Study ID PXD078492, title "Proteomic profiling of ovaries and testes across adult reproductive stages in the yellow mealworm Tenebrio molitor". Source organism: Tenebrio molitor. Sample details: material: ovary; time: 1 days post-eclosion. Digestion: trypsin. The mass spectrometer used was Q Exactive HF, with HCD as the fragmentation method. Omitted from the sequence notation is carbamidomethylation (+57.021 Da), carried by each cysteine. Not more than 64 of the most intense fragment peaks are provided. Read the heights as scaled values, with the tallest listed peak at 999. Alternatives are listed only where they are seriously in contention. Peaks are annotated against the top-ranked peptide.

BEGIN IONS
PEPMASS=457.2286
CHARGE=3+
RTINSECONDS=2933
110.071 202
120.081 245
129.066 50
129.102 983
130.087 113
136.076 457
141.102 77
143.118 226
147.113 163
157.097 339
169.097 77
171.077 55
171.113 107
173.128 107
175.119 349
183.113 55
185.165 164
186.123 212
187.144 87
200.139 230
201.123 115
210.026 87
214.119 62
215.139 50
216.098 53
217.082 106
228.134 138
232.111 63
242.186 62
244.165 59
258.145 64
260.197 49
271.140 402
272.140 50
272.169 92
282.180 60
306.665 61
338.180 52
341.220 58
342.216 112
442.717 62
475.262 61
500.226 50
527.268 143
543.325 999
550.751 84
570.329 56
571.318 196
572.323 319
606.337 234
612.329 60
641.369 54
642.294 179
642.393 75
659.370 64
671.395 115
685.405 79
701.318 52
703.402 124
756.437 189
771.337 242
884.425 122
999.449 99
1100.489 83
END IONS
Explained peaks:
m/z 110.071: imm H
m/z 143.118: a2
m/z 171.113: b2
m/z 175.119: y1
m/z 242.186: a3
m/z 258.145: internal GVT
m/z 442.717: y7²⁺
m/z 500.226: y8²⁺
m/z 527.268: y4
m/z 550.751: y9²⁺
m/z 642.294: y5
m/z 771.337: y6
m/z 884.425: y7
m/z 999.449: y8
m/z 1100.489: y9
Possible peptides:
1. IGVTDLEDTNHR | secure
PTMs: none
Molecular formula: C56H92N18O22
Theoretical neutral mass: 1368.6634 Da
Precursor error: +0.4 ppm
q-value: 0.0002
Neutral mass: 1368.664 Da
Order not fixed by the main ion series: I1-G2, T9-H11
Likely interfering peptide: GVNVPALSR, 2+, precursor 456.77. Ions: b2 157.097, b3 271.140, y5 543.325, y6 642.393, y7 756.437